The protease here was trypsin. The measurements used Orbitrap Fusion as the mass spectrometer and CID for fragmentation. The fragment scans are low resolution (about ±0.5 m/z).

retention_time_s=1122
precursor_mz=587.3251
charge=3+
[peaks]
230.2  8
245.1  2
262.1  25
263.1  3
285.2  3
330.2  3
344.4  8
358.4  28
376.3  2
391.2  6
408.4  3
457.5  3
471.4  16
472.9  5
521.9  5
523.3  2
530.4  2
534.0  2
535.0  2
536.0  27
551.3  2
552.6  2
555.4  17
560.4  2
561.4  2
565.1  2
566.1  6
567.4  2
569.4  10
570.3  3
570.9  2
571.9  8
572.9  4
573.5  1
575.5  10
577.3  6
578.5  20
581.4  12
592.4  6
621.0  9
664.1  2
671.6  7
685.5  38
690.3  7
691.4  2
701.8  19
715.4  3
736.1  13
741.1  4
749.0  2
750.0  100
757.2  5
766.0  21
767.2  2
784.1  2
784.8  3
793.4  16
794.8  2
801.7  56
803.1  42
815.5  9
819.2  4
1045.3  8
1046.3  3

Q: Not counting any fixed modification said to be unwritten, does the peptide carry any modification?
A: Yes, record a TMT 6/10/11-plex tag on the N-terminus and a TMT 6/10/11-plex tag on K2.

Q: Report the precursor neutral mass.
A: In daltons, 1758.953, from (m/z − 1.00728) × 3.

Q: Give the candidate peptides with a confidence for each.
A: [TMT6plex]-QK[TMT6plex]PEEIGEESR (very high, 99%)

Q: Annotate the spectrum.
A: 262.1: y2 +SR; 391.2: y3 +E; 577.3: y5 +GE; 690.3: y6 +I; 701.8: y10++; 715.4: b2 +[TMT6plex]-QK[TMT6plex]; 471.4: b4++ +PE; 536.0: b5++ +E; 592.4: b6++ +I; 621.0: b7++ +G; 685.5: b8++ +E; 750.0: b9++ +E; 793.4: b10++ +S; 245.1: y2-NH3; 330.2: a1; 358.4: b2++ or b1; 581.4: precursor-H2O+++; 691.4: y6 13C

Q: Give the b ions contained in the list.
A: b2, b4, b5, b6, b7, b8, b9 and b10.

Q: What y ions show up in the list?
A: y2, y3, y5, y6 and y10.

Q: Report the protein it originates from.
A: Golgin subfamily B member 1 (GOLGB1, Q14789), residues 1466 to 1476.

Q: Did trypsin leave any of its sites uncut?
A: Count: 0.